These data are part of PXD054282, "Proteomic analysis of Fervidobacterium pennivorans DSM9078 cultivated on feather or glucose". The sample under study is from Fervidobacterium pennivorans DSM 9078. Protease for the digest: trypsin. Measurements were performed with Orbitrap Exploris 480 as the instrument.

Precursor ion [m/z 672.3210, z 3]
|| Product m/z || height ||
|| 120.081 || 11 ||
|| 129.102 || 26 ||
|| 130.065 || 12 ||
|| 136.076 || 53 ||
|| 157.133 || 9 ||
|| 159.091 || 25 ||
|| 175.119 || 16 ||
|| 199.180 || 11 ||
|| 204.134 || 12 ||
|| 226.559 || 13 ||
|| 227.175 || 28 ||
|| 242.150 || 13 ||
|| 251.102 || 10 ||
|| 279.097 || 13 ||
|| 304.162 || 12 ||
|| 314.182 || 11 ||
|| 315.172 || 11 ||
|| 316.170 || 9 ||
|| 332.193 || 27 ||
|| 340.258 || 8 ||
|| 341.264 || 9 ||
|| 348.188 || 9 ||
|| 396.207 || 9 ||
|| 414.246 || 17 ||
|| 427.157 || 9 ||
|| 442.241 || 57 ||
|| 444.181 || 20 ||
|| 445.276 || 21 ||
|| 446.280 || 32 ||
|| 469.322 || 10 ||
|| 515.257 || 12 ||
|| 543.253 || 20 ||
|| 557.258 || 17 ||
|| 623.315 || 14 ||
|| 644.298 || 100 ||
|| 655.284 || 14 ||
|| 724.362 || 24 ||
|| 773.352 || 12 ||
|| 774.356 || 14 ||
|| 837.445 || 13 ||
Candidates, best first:
1) YDAQKQEWEITFQNSK, 90%
Molecular formula: C90H131N23O30; Backbone bonds with an ion: 5 of 15; Organism: Fervidobacterium pennivorans
Fragment annotation: y3 at 348.188, y5 at 623.315, y6 at 724.362, y7 at 837.445, b2 at 279.097, y1-H2O at 129.102, a2 at 251.102, F immonium at 120.081, Y immonium at 136.076, W immonium at 159.091